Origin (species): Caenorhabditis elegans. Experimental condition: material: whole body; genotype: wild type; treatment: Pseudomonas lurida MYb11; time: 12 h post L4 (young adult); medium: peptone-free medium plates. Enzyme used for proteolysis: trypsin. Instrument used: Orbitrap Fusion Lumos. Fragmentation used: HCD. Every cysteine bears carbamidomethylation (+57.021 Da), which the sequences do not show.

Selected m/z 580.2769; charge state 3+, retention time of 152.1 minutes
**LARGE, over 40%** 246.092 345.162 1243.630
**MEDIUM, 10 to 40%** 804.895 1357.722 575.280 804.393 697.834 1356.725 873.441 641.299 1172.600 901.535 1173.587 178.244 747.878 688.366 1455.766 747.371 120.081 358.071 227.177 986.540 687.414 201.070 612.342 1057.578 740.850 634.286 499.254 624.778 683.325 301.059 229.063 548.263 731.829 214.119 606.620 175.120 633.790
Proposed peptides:
- MNVLADALNAINNAEK plus a potassium ion in place of a proton (+37.956 Da), site not determined (prob. 0.90)
Measured neutral mass: 1737.809 Da
Peak identities:
- y5, 575.280
- y6, 688.366
- y8, 873.441
- y9, 986.540
- y10, 1057.578
- y12(2+), 641.299
- y13(2+), 697.834
- y14(2+), 747.371
- y15(2+), 804.393
- b2, 246.092
- b3, 345.162
- b2-NH3, 229.063
- int(NV), 214.119
- y14(2+) M+1, 747.878
- y15(2+) M+1, 804.895